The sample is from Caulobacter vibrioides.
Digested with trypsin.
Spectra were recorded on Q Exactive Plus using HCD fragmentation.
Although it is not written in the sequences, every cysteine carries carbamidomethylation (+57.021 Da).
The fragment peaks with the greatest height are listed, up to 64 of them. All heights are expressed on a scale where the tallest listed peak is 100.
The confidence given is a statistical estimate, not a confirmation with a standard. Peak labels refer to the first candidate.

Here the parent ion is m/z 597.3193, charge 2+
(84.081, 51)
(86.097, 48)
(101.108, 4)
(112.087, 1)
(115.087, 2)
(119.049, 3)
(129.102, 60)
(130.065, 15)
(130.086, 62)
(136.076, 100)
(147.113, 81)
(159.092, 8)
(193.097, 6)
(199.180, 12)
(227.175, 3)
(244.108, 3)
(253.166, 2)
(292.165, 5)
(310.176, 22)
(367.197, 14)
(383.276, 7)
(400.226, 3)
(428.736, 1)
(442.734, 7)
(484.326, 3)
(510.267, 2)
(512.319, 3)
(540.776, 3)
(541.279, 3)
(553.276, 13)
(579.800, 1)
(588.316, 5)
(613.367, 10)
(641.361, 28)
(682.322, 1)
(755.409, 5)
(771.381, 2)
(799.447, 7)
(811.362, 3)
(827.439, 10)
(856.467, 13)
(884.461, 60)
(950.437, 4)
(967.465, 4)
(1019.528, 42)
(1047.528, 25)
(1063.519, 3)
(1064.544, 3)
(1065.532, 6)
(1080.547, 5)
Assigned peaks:
  147.113 y1 +K
  310.176 y2 +Y
  367.197 y3 +G
  553.276 y4 +W
  682.322 y5 +E
  811.362 y6 +E
  967.465 y7 +R
  1080.547 y8 +L
  540.776 y8²⁺
  227.175 b2 +IL
  383.276 b3 +R
  512.319 b4 +E
  641.361 b5 +E
  827.439 b6 +W
  884.461 b7 +G
  442.734 b7²⁺
  1047.528 b8 +Y
  129.102 y1-H2O
  130.086 y1-NH3
  292.165 y2-H2O
  950.437 y7-NH3
  1063.519 y8-NH3
  199.180 a2
  484.326 a4
  613.367 a5
  799.447 a6
  856.467 a7
  1019.528 a8
  588.316 precursor-H2O²⁺
  244.108 internal-WG
  84.081 immonium K-NH3
  86.097 immonium L/I
  101.108 immonium K
  112.087 immonium R-NH3
  136.076 immonium Y
  159.092 immonium W
  541.279 y8²⁺ iso1
Matches:
1. ILREEWGYK | 99%
Mass error: -0.0 ppm
Explained intensity: 93%
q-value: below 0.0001
Protein's organism: Caulobacter vibrioides
Neutral mass: 1192.624 Da
Order not shown by the fragments: none